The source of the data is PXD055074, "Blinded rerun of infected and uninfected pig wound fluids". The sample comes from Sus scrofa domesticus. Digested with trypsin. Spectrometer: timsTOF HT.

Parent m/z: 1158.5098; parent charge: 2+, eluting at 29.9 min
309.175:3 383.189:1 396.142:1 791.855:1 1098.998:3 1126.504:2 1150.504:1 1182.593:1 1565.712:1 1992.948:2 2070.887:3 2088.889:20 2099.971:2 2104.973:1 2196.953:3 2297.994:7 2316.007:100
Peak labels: 396.142 is y3+, 2088.889 is y16+, 2196.953 is b17+, 1098.998 is b17++, 2070.887 is y16-H2O+, 1126.504 is prec-CH4SO++, 2316.007 is prec+
Best match: VQPYLDDFQNKWQEEM[+15.9949]ET
Certainty: 60%
Runners-up: none close
Neutral mass: 2315.005 Da